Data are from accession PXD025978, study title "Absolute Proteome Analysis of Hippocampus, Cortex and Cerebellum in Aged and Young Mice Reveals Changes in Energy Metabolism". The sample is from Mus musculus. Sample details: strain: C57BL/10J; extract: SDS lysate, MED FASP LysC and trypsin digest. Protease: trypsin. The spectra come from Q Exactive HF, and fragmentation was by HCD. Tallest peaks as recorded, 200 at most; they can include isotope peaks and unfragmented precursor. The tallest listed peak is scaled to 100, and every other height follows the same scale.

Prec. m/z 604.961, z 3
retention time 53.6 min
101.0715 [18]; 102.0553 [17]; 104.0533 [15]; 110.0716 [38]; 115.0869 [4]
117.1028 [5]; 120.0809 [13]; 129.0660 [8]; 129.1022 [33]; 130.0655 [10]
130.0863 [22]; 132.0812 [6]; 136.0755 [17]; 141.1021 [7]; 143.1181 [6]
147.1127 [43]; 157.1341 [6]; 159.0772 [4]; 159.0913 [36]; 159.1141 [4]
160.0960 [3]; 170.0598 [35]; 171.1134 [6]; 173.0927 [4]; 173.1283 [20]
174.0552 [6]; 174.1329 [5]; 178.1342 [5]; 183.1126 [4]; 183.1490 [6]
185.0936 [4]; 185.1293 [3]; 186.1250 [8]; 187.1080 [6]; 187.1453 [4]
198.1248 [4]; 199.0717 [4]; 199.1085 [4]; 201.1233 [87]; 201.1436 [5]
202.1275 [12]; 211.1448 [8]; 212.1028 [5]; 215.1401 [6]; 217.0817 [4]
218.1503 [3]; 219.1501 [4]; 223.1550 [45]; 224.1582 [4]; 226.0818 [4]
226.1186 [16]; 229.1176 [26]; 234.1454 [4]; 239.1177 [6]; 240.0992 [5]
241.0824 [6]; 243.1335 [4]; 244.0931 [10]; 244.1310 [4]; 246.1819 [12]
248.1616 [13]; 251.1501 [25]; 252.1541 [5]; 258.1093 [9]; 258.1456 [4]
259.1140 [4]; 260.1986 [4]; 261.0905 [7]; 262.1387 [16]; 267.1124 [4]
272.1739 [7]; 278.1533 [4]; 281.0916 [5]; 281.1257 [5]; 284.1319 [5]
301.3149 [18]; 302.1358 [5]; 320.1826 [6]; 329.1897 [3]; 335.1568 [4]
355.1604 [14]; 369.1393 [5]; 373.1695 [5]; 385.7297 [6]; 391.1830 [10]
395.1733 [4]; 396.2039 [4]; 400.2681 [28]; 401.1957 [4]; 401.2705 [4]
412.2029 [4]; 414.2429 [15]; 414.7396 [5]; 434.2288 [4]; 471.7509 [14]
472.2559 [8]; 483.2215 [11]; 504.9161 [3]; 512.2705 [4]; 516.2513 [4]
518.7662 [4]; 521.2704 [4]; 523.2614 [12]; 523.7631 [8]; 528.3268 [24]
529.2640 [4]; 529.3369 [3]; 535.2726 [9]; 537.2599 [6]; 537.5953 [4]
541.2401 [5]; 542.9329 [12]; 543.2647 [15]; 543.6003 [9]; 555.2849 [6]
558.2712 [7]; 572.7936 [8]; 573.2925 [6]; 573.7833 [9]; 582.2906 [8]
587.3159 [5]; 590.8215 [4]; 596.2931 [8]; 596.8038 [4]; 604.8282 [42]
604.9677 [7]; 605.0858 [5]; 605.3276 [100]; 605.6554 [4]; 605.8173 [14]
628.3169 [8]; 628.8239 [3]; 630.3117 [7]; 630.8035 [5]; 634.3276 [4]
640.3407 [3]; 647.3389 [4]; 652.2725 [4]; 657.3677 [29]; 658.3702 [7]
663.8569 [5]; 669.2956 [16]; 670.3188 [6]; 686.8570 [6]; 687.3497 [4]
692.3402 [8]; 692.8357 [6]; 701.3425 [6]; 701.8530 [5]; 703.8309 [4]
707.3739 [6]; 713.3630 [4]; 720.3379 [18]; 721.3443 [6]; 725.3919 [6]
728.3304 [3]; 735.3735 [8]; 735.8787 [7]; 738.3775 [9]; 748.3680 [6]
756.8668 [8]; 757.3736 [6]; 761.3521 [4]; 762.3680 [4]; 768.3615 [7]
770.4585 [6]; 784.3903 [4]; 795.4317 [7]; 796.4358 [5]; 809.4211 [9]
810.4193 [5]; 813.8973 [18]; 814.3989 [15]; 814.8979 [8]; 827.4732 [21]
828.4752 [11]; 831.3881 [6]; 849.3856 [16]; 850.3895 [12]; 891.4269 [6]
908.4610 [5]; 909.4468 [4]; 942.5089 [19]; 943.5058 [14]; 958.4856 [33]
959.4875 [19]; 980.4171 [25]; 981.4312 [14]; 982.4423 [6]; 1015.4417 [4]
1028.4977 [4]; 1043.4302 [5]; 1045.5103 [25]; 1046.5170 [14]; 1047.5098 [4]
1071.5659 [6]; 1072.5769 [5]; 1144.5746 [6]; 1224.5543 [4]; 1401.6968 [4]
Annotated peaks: 147.1127 -> y1, 400.2681 -> y3, 528.3268 -> y4, 657.3677 -> y5, 329.1897 -> y5²⁺, 770.4585 -> y6, 385.7297 -> y6²⁺, 827.4732 -> y7, 414.2429 -> y7²⁺, 942.5089 -> y8, 471.7509 -> y8²⁺, 1045.5103 -> y9, 523.2614 -> y9²⁺, 1144.5746 -> y10, 572.7936 -> y10²⁺, 1401.6968 -> y12, 701.3425 -> y12²⁺, 813.8973 -> y14²⁺, 542.9329 -> y14³⁺, 412.2029 -> b3, 541.2401 -> b4, 669.2956 -> b5, 768.3615 -> b6, 1043.4302 -> b9, 129.1022 -> y1-H2O, 130.0863 -> y1-NH3, 640.3407 -> y5-NH3, 320.1826 -> y5-H2O²⁺, 1028.4977 -> y9-NH3, 628.3169 -> y11-NH3²⁺, 692.3402 -> y12-H2O²⁺, 756.8668 -> y13-NH3²⁺, 395.1733 -> b3-NH3, 652.2725 -> b5-NH3, 355.1604 -> int. PQE, 483.2215 -> int. PQEQ, 582.2906 -> int. PQEQV, 101.0715 -> immonium Q, 102.0553 -> immonium E, 159.0913 -> immonium W, 160.0960 -> immonium W 13C, 401.2705 -> y3 13C, 472.2559 -> y8²⁺ 13C, 523.7631 -> y9²⁺ 13C, 543.2647 -> y14³⁺ 13C, 543.6003 -> y14³⁺ 13C2, 573.2925 -> y10²⁺ 13C, 628.8239 -> y11-NH3²⁺ 13C, 658.3702 -> y5 13C, 692.8357 -> y12-H2O²⁺ 13C, 757.3736 -> y13-NH3²⁺ 13C, 814.3989 -> y14²⁺ 13C, 814.8979 -> y14²⁺ 13C2, 828.4752 -> y7 13C, 943.5058 -> y8 13C, 1046.5170 -> y9 13C
Candidates: {"WPQEQVCN[Deamidated]GLEQPRK": 0.99}
Modified residues: deamidation on N8
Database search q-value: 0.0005
Measured neutral mass: 1811.861 Da
Order not fixed by the main ion series: P2-Q3, P13-R14